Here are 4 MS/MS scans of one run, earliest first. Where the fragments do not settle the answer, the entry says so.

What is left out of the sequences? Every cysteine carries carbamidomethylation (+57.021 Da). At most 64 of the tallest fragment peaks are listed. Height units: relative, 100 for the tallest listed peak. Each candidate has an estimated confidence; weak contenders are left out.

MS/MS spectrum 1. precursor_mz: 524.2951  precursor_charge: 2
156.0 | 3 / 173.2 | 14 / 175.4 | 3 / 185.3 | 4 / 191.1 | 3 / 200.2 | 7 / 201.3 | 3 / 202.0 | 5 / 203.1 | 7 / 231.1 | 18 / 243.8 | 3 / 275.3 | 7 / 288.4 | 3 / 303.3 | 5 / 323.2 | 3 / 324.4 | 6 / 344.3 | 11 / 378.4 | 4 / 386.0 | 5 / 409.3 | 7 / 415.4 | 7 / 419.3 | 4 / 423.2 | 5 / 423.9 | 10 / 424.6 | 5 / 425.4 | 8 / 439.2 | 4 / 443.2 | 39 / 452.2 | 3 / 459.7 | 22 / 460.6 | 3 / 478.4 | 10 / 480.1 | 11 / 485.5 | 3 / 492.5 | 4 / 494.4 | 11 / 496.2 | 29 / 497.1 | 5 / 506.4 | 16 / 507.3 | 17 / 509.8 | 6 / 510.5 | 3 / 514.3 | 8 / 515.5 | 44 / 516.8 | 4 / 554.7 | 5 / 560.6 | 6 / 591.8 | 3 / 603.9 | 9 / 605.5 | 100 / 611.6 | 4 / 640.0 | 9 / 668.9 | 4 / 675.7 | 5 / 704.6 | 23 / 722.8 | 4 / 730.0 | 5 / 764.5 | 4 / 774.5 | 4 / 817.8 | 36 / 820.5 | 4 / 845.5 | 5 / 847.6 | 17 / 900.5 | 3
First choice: TELVPAYVR
Match confidence: 0.80
Alternatives: none
Fragment matches:
175.4  y1
203.1  a2
231.1  b2
344.3  b3
425.4  b4-H2O
443.2  b4
515.5  precursor-H2O^2+
605.5  y5
611.6  b6
704.6  y6
774.5  b7
817.8  y7

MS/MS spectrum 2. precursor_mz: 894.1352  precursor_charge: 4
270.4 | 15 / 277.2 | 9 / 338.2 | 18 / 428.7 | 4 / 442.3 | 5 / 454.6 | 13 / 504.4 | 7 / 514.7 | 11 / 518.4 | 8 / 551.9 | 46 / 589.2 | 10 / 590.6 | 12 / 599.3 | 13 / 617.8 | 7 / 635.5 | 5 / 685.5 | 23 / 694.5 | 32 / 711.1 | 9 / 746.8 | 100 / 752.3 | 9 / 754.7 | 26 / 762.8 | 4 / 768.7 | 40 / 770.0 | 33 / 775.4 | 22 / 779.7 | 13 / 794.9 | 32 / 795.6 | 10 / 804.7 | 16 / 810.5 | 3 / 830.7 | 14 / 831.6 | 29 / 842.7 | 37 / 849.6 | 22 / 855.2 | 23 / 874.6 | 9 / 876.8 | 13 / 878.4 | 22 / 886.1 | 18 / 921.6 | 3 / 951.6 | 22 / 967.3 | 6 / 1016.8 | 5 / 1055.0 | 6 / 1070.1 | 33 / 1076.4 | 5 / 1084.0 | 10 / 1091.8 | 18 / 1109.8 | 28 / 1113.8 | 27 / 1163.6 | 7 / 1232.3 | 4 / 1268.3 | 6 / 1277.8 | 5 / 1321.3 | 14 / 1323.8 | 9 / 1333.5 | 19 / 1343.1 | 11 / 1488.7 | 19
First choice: unidentified

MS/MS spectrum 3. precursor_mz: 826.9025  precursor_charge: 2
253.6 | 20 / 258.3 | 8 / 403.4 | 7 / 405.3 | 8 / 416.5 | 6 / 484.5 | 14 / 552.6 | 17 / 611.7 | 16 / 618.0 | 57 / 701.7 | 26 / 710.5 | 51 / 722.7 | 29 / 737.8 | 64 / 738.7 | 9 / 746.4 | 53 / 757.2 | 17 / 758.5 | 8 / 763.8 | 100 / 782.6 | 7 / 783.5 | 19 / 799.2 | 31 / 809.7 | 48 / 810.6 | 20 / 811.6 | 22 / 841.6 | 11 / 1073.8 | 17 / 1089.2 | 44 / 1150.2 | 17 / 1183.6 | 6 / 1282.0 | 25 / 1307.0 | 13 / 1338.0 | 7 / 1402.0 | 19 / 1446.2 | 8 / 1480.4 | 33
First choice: no reliable match

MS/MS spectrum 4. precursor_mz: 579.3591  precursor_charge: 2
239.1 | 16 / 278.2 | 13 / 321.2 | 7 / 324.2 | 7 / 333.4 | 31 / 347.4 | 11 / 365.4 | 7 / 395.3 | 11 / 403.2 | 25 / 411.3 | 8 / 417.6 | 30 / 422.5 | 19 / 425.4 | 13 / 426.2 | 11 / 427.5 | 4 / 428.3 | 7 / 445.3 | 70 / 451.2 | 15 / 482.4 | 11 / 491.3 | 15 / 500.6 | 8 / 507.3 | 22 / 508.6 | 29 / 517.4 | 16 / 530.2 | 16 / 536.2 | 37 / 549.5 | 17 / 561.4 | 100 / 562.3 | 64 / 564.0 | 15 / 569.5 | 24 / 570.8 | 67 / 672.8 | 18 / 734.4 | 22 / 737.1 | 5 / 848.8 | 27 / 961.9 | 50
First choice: unknown

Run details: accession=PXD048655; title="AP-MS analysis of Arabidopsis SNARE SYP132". The sample originates from Arabidopsis thaliana. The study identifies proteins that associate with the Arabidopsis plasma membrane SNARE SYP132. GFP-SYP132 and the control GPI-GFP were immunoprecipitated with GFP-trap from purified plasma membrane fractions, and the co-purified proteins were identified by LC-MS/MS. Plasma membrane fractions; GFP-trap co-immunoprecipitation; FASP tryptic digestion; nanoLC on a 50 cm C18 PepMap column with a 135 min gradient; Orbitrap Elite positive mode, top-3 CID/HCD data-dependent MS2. Experimental condition: material: plasma membrane fraction, GFP-trap co-immunoprecipitate. The digesting enzyme was trypsin. Acquisition details: instrument LTQ Orbitrap Elite, fragmentation CID. MS2 resolution: low (0.5 m/z tolerance).